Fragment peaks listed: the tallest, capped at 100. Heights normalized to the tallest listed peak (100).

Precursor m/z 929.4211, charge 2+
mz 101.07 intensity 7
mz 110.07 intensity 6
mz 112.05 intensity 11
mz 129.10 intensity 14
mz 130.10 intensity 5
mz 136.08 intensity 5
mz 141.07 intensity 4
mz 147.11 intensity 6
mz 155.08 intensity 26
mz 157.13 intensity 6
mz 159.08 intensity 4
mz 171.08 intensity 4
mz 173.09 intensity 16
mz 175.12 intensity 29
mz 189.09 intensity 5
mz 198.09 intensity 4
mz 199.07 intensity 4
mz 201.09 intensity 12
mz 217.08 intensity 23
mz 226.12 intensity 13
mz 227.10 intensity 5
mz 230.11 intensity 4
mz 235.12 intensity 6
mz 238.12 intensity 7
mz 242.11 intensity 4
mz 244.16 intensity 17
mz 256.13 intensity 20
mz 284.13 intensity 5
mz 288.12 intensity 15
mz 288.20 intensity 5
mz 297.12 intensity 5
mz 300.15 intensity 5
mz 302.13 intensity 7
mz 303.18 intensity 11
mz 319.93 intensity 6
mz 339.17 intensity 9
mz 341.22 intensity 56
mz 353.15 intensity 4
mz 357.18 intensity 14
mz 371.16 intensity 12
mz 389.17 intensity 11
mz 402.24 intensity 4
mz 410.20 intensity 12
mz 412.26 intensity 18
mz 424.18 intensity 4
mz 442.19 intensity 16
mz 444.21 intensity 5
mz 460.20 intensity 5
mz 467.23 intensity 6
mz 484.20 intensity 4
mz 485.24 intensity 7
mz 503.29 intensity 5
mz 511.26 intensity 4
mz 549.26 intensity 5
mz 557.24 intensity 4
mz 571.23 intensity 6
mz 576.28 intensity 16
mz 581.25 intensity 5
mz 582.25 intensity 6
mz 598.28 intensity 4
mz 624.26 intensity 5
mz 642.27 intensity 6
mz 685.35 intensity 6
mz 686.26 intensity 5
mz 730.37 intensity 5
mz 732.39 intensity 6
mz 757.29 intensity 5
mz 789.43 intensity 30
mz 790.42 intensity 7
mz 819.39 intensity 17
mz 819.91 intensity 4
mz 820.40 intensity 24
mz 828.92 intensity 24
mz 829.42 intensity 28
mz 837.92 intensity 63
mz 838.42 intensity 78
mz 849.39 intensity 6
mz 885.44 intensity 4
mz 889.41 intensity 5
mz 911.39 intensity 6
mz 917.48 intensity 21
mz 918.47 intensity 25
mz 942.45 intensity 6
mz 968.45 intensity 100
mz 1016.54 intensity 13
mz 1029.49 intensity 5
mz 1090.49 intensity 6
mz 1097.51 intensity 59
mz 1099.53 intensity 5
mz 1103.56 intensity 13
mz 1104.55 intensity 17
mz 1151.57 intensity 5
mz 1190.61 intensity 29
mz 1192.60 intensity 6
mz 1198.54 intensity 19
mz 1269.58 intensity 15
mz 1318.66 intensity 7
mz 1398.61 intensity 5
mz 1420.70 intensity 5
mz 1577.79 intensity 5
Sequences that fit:
#1 SEATAEATPAEDASDAPPK: confident, 99%
Mods: none
Formula: C76H120N20O34
Mass error: +0.0 ppm
Explained intensity: 26%
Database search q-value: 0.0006
Organism: Drosophila melanogaster
Precursor neutral mass: 1856.828 Da
Order taken from the database: S1-E2, P9-D12, A13-D15
Fragment assignments: y1-H2O (129.10); y1 (147.11); a2 (189.09); b2-H2O (199.07); b2 (217.08); y2 (244.16); internal DAP (284.13); b3 (288.12); internal EAT (302.13); y3 (341.22); b4-H2O (371.16); b4 (389.17); y4 (412.26); b5-H2O (442.19); b5 (460.20); internal PAEDA (484.20); y11^2+ (549.26); b6-H2O (571.23); b7-H2O (642.27); y7 (685.35); y11 (1097.51); y12 (1198.54); y13 (1269.58)

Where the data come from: Species: Drosophila melanogaster. Digestion of the proteins employed trypsin. Spectra were recorded on Q Exactive using HCD fragmentation.